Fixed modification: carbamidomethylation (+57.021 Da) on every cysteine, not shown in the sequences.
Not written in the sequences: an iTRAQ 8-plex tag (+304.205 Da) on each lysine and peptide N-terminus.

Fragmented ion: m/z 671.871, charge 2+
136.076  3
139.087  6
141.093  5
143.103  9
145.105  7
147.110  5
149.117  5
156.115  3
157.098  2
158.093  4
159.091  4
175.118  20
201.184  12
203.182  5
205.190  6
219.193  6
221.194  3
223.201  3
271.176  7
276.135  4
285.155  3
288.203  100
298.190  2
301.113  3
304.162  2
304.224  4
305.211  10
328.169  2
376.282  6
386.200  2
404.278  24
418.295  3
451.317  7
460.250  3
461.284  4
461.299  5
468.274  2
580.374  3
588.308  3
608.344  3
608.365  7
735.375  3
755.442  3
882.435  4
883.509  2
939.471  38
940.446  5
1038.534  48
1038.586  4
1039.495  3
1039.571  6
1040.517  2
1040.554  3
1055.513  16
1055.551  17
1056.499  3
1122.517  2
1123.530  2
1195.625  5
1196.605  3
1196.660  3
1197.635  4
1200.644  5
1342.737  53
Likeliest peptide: VGFFQGDIR 99%
Modified residues: only the fixed ones
Backbone bonds with an ion: 7 of 8
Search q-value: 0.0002
Neutral mass: 1341.727 Da
Order not fixed by the main ion series: G6-D7
Peak labels: y2 = 288.203, parent = 1342.737, b7-NH3 = 1038.534, y8 = 939.471, b1 = 404.278, y1 = 175.118, b7 = 1055.551, whole tag = 305.211, y2-NH3 = 271.176, b3 = 608.365, a1 = 376.282, b2 = 461.299, y1-NH3 = 158.093, y7 = 882.435, FQ internal = 276.135, y6 = 735.375, b4 = 755.442, a3 = 580.374, y5 = 588.308, QGD internal = 301.113, y4 = 460.250, b5 = 883.509, y3-NH3 = 386.200

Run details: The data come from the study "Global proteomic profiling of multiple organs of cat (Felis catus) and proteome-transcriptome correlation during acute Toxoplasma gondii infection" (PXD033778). The origin of the sample is Felis catus. Recorded for this sample: time: 7 days post-infection. The peptides result from digestion with trypsin. The mass spectrometer used for acquisition was TripleTOF 5600.